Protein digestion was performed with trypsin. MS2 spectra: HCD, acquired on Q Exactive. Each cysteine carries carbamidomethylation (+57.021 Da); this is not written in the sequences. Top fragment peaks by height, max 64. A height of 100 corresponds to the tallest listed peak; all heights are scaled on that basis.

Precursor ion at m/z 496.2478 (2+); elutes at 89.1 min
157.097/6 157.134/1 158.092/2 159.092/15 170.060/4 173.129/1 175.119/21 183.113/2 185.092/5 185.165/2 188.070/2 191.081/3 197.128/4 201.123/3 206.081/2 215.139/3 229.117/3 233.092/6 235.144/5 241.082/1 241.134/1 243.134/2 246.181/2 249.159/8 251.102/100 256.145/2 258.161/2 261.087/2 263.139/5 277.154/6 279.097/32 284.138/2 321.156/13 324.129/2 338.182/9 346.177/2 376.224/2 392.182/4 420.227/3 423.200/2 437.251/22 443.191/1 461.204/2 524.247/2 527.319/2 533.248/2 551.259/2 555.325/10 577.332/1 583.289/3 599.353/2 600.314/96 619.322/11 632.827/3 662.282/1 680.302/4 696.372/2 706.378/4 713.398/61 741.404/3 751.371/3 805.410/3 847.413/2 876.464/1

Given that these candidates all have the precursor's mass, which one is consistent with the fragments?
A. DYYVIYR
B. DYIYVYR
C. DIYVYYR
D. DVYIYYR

B, that is, DYIYVYR. How many b and y ions does each candidate match? 5 for A, 8 for B, 6 for C and 3 for D.

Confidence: 99%
Peak labels: a_2+ 251.10; y_4+ 600.31; y_5+ 713.40; b_2+ 279.10; y_3+ 437.25; y_1+ 175.12; y_2-NH3+ 321.16; y_2+ 338.18; int. YI-CO 249.16; int. YI 277.15; int. YV 263.14; int. YV-CO 235.14; b_3+ 392.18; y_3-NH3+ 420.23; y_4-NH3+ 583.29; y_1-NH3+ 158.09; b_2-H2O+ 261.09; int. IYV 376.22; y_5-NH3+ 696.37; y_6+ 876.46